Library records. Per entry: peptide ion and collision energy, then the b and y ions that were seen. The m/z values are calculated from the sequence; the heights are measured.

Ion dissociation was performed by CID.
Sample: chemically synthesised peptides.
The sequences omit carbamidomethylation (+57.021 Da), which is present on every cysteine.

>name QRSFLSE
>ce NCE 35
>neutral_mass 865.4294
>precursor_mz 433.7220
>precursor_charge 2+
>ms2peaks
148.060 | 36 [y1]; 235.092 | 92 [y2]; 285.167 | 9 [b2]; 316.679 | 4 [b5(2+)]; 348.177 | 8 [y3]; 360.195 | 15 [b6(2+)]
369.693 | 6 [y6(2+)]; 372.199 | 3 [b3]; 495.245 | 2 [y4]; 519.267 | 11 [b4]; 582.277 | 7 [y5]; 632.352 | 100 [b5]
719.383 | 55 [b6]; 738.378 | 1 [y6]
$$$$

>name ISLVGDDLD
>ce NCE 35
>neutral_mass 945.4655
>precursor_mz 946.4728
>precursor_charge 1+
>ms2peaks
314.207 | 3 [b3]; 413.276 | 8 [b4]; 470.297 | 8 [b5]; 477.183 | 1 [y4]; 534.204 | 29 [y5]; 585.324 | 21 [b6]
633.273 | 76 [y6]; 700.351 | 71 [b7]; 746.357 | 49 [y7]; 813.435 | 100 [b8]; 833.389 | 13 [y8]
$$$$

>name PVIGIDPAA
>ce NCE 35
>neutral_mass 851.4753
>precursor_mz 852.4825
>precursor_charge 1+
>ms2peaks
258.145 | 3 [y3]; 310.213 | 3 [b3]; 367.234 | 8 [b4]; 373.172 | 4 [y4]; 480.318 | 16 [b5]; 543.277 | 4 [y6]
595.345 | 100 [b6]; 656.361 | 22 [y7]; 692.398 | 1 [b7]; 763.435 | 21 [b8]
$$$$

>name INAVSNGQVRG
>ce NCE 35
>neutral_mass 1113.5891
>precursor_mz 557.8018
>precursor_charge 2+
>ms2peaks
228.134 | 25 [b2]; 232.140 | 11 [y2]; 299.171 | 38 [b3]; 331.209 | 10 [y3]; 398.240 | 26 [b4]; 444.238 | 10 [y9(2+)]
459.267 | 4 [y4]; 485.272 | 2 [b5]; 501.260 | 10 [y10(2+)]; 516.289 | 17 [y5]; 520.286 | 22 [b10(2+)]; 599.315 | 6 [b6]
630.332 | 16 [y6]; 656.336 | 3 [b7]; 717.364 | 100 [y7]; 784.395 | 3 [b8]; 816.432 | 28 [y8]; 883.463 | 8 [b9]
887.469 | 34 [y9]; 1001.512 | 3 [y10]
$$$$

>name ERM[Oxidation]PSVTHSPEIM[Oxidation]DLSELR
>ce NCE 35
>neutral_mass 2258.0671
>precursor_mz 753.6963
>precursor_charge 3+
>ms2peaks
286.151 | 1 [b2]; 288.203 | 10 [y2]; 358.673 | 1 [b6(2+)]; 409.197 | 1 [b7(2+)]; 417.246 | 1 [y3]; 433.186 | 3 [b3]
440.216 | 1 [y7(2+)]; 477.727 | 8 [b8(2+)]; 496.758 | 3 [y8(2+)]; 504.278 | 6 [y4]; 521.243 | 30 [b9(2+)]; 561.279 | 2 [y9(2+)]
569.769 | 2 [b10(2+)]; 609.805 | 30 [y10(2+)]; 617.271 | 14 [b5]; 634.290 | 11 [b11(2+)]; 653.321 | 18 [y11(2+)]; 690.832 | 15 [b12(2+)]
716.340 | 14 [b6]; 721.851 | 18 [y12(2+)]; 732.389 | 100 [y6]; 764.350 | 2 [b13(2+)]; 772.375 | 4 [y13(2+)]; 817.387 | 8 [b7]
821.909 | 12 [y14(2+)]; 865.425 | 2 [y15(2+)]; 878.406 | 5 [b15(2+)]; 879.424 | 15 [y7]; 913.951 | 8 [y16(2+)]; 921.922 | 1 [b16(2+)]
954.446 | 12 [b8]; 986.443 | 8 [b17(2+)]; 987.469 | 9 [y17(2+)]; 992.508 | 13 [y8]; 1041.478 | 9 [b9]; 1042.985 | 6 [b18(2+)]
1065.520 | 4 [y18(2+)]; 1121.551 | 3 [y9]; 1218.604 | 25 [y10]; 1305.635 | 7 [y11]
$$$$

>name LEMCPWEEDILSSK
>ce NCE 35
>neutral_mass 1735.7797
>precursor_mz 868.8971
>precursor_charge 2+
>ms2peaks
321.177 | 5 [y3]; 374.174 | 4 [b3]; 434.261 | 6 [y4]; 534.205 | 12 [b4]; 547.345 | 4 [y5]; 602.298 | 7 [y10(2+)]
662.372 | 5 [y6]; 682.314 | 22 [y11(2+)]; 747.834 | 35 [y12(2+)]; 791.415 | 9 [y7]; 817.337 | 5 [b6]; 920.457 | 8 [y8]
946.380 | 4 [b7]; 1075.422 | 2 [b8]; 1106.536 | 4 [y9]; 1190.449 | 3 [b9]; 1203.589 | 100 [y10]; 1303.533 | 5 [b10]
1363.620 | 12 [y11]; 1416.617 | 6 [b11]; 1494.660 | 7 [y12]; 1503.649 | 1 [b12]
$$$$